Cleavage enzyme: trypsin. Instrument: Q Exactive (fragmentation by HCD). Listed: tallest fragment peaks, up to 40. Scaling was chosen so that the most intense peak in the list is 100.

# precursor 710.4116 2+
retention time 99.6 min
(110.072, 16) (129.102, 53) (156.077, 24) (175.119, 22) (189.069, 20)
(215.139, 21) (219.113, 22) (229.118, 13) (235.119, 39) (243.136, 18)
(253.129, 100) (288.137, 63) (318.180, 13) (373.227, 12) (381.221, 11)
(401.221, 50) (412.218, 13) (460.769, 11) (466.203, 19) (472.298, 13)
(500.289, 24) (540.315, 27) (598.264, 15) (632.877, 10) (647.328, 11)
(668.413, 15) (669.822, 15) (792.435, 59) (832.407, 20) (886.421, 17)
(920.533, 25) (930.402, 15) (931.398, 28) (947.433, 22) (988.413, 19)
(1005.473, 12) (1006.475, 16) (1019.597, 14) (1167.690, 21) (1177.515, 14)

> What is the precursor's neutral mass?
1418.809 Da, calculated as (m/z − 1.00728) × 2.

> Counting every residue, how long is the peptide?
13 residues.

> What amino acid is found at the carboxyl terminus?
That is histidine (H).

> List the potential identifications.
{"GMVLVKPNSIKPH": "near certain, 99%"}

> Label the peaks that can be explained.
H immonium (110.072) | y(1) (156.077) | b(2) (189.069) | y(2)-H2O (235.119) | y(2) (253.129) | b(3) (288.137) | a(4) (373.227) | y(3) (381.221) | b(4) (401.221) | int(PNSI) (412.218) | y(8)^2+ (460.769) | a(5) (472.298) | b(5) (500.289) | int(PNSIK) (540.315) | b(12)^2+ (632.877) | y(7) (792.435) | y(8) (920.533) | y(9) (1019.597) | b(11) (1167.690)

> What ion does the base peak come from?
m/z 253.129 is assigned as y(2), that is, the last 2 residues (PH), charge 1+.

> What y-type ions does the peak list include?
y1, y2, y3, y7, y8 and y9.

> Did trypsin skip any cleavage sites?
No missed sites.

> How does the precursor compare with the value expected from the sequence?
The deviation from the calculated m/z of 710.4107 is +1.3 ppm.